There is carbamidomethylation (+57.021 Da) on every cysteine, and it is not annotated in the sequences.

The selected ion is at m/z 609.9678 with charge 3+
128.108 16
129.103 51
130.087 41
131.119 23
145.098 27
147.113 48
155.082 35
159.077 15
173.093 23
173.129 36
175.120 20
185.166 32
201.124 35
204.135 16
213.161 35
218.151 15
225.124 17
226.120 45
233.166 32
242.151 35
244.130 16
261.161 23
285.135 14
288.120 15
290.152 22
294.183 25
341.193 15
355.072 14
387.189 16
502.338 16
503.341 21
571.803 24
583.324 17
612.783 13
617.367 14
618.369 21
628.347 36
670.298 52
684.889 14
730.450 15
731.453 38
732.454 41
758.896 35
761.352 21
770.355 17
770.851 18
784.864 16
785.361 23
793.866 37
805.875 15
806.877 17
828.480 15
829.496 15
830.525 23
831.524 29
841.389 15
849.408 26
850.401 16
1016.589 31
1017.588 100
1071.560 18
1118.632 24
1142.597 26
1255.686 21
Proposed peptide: LQLEAQFLQDDISAAK with a calcium ion in place of two protons (+37.947 Da) (unlocalised)
Reliability: very low
Measured neutral mass: 1826.882 Da
Assigned peaks:
* 129.10 = y1-H2O
* 130.09 = y1-NH3
* 145.10 = y3²⁺
* 147.11 = y1
* 201.12 = y2-NH3
* 218.15 = y2
* 225.12 = b2-NH3
* 242.15 = b2
* 784.86 = y14-H2O²⁺
* 785.36 = y14-NH3²⁺

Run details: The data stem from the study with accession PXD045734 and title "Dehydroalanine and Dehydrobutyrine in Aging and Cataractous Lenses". Material from Homo sapiens was analysed. Sample conditions: material: lens fiber cells; extract: urea-insoluble fraction; lens region: outer nucleus. The protease here was trypsin. Spectra were acquired by HCD fragmentation; the instrument was Q Exactive.